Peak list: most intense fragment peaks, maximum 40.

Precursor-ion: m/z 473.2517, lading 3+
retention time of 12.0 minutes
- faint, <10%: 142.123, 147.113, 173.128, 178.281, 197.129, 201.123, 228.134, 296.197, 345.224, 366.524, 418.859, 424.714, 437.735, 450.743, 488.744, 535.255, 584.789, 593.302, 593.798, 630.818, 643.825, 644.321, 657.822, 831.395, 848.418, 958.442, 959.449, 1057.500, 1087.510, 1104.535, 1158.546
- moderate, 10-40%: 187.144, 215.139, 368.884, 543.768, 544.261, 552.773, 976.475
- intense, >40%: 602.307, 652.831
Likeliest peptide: ITVQQGRTGNSEK
Assignment confidence: very high, 99%
Elemental formula: C57H100N20O22
Matched intensity: 83%
Bond coverage: 6 of 12
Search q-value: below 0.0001
Order taken from the database: G6-E12
Interpreted peaks:
- 147.113: y1
- 173.128: int. TV-CO
- 187.144: a2
- 197.129: b2-H2O
- 201.123: int. TV
- 215.139: b2
- 228.134: int. VQ
- 296.197: b3-H2O
- 424.714: y8++
- 488.744: y9++
- 543.768: y10-H2O++
- 544.261: y10-NH3++
- 552.773: y10++
- 593.302: y11-H2O++
- 593.798: y11-NH3++
- 602.307: y11++
- 643.825: y12-H2O++
- 644.321: y12-NH3++
- 652.831: y12++
- 831.395: y8-NH3
- 848.418: y8
- 959.449: y9-NH3
- 976.475: y9
- 1087.510: y10-NH3
- 1104.535: y10

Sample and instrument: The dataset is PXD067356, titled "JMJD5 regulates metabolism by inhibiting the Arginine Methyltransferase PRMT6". Organisms in this study: Homo sapiens and Mus musculus. Sample conditions: genotype: JMJD5 catalytically dead mutant. The proteins were cleaved with trypsin. MS2 spectra: HCD, acquired on Orbitrap Fusion Lumos.